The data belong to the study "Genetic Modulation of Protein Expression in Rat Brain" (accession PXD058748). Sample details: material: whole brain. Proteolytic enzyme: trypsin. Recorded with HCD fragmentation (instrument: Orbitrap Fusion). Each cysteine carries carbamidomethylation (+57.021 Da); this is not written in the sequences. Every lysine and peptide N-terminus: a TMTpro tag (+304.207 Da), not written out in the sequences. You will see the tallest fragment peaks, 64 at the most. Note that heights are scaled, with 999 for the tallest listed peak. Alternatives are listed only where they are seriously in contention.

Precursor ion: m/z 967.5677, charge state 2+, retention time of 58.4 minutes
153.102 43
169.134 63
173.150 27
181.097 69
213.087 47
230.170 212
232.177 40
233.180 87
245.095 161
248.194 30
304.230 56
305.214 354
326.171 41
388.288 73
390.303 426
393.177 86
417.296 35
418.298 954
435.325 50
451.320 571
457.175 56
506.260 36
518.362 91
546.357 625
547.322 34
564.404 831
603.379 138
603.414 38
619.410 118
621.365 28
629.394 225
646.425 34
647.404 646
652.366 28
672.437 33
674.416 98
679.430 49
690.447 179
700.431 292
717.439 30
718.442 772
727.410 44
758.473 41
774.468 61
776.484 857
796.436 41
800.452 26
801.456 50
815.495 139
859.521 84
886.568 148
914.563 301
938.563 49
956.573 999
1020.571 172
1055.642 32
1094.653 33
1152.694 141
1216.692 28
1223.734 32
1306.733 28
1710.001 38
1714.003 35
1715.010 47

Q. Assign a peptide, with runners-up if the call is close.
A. LQTAPVPM[+15.9949]PDLK
Reliability: 99%

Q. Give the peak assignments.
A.
internal PD 213.087
internal PM[+15.9949] 245.095
whole tag 305.214
internal PDL 326.171
a1 390.303
b1 418.298
y1 451.320
internal PM[+15.9949]PD 457.175
a2 518.362
b2 546.357
y2 564.404
a3 619.410
b3-H2O 629.394
b3 647.404
y3 679.430
a4 690.447
b4-H2O 700.431
b4 718.442
y4-H2O 758.473
y4 776.484
b5 815.495
y5-CH4SO 859.521
a6 886.568
b6 914.563
y6-CH4SO 956.573
y6 1020.571
y7-CH4SO 1055.642
b8-CH4SO 1094.653
y8-CH4SO 1152.694
y8 1216.692
y9-CH4SO 1223.734
b10-CH4SO 1306.733

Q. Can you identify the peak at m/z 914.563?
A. The ion observed at m/z 914.563 is b6. It represents the first 6 residues (LQTAPV), charge 1+.

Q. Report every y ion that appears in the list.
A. y1, y2, y3, y4, y6 and y8.